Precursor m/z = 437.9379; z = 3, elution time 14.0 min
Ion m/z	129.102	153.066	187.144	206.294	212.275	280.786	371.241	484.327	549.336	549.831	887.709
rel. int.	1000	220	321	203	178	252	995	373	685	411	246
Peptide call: TLKEEVKIPVR
Certainty: strong
Next best: none close
Formula: C59H106N16O17 | Theoretical neutral mass: 1310.7922 Da | Error: -0.2 ppm | Share of listed intensity explained: 49% | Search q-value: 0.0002 | Source protein: Pyruvate carboxylase (CPZ25_016565, A0A4V1GMD1) | Neutral mass: 1310.792 Da | Order not shown by the fragments: T1-L2, K3-K7, P9-R11
Annotated peaks: 187.144 = a2 | 371.241 = y3 | 484.327 = y4 | 549.336 = y9^2+

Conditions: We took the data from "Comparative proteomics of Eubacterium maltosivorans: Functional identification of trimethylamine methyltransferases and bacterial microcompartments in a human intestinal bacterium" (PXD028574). Species: Eubacterium maltosivorans. Conditions of this sample: material: cells; medium: basal medium with 2.5 g/L peptone and 2.5 g/L yeast extract; time: late exponential phase. The peptides come from proteins digested with trypsin. Setup: Orbitrap Exploris 480, HCD.